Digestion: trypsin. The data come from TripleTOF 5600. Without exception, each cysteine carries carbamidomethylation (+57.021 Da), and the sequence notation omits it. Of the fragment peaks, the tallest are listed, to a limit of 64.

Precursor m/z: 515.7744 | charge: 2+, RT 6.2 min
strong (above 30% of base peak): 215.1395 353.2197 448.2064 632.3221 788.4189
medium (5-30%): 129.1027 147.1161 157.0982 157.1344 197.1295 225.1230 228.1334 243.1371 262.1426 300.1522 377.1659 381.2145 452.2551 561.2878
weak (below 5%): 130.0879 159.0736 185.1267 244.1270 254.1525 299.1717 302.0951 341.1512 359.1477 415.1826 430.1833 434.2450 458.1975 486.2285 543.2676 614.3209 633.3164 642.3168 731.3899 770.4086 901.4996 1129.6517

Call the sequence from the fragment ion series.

Precursor at m/z 515.7744 and 2+, hence neutral mass 1029.534 Da.

Stepping through the y ions from the C-terminus, beginning from water plus a proton (19.018):
y2 262.1426: +243.1248 = a gap (could be D + K, or R + S, in either order)
y3 377.1659: +115.0233 = D
y4 448.2064: +71.0405 = A
y5 561.2878: +113.0814 = L/I
y6 632.3221: +71.0343 = A
y7 731.3899: +99.0678 = V
y8 788.4189: +57.0290 = G
y9 901.4996: +113.0807 = L/I
Step from the final y ion to the whole peptide (MH+): 129.04 = E

Starting from a proton (1.007), the b series reads from the N-terminus:
b2 243.1371: +242.1298 = a gap (could be E + L/I, or K + N, in either order)
b3 300.1522: +57.0151 = G

Result: ELGVALAD<243.1248>, incomplete where a mass is shown. L is written for L/I.

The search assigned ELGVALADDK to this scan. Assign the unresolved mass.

- DK: calculated 243.122, observed 243.1248
Whole peptide: calculated 1029.534 Da, measured 1029.534.

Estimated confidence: 99%
Peak identities: 129.1027 = y1-18, 130.0879 = y1-17, 157.0982 = internal GV, 157.1344 = internal AL-28, 185.1267 = internal AL, 215.1395 = a2, 225.1230 = b2-18, 228.1334 = internal GVA, 243.1371 = b2, 244.1270 = y2-18, 262.1426 = y2, 300.1522 = b3, 377.1659 = y3, 381.2145 = b4-18, 415.1826 = internal LADD, 448.2064 = y4, 452.2551 = b5-18, 543.2676 = y5-18, 561.2878 = y5, 614.3209 = y6-18, 632.3221 = y6, 731.3899 = y7, 770.4086 = y8-18, 788.4189 = y8, 901.4996 = y9